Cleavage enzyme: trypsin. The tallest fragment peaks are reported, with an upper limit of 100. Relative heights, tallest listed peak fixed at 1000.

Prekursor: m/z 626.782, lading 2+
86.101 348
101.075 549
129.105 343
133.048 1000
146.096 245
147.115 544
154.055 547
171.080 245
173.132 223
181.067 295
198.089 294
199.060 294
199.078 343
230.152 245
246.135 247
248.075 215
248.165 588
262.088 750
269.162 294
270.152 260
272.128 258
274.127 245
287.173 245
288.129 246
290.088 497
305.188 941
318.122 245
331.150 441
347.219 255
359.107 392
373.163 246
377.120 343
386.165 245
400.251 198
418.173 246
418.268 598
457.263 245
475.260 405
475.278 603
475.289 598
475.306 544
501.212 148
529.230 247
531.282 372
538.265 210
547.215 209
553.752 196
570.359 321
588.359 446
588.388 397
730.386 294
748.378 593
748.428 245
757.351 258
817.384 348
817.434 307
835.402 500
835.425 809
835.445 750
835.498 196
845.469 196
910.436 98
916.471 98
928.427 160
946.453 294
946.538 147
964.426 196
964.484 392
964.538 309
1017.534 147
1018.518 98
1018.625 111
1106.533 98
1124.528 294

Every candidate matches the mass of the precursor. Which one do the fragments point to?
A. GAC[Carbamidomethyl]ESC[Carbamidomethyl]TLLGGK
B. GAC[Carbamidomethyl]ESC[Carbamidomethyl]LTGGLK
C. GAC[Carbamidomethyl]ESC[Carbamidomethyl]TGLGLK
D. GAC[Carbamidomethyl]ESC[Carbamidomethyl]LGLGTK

Choice D, GAC[Carbamidomethyl]ESC[Carbamidomethyl]LGLGTK. How many b and y ions does each candidate match? 4 for A, 5 for B, 4 for C and 8 for D.

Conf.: 0.99
Peak annotations:
mz,ion
305.188,y3+
835.425,y8+
418.268,y4+
475.289,y5+
248.165,y2+
147.115,y1+
588.388,y6+
964.484,y9+
129.105,y1-H2O+
570.359,y6-H2O+
817.434,y8-H2O+
730.386,y7-H2O+
946.453,y9-H2O+
1124.528,y10+
230.152,y2-H2O+
287.173,y3-H2O+
400.251,y4-H2O+
553.752,y10-H2O++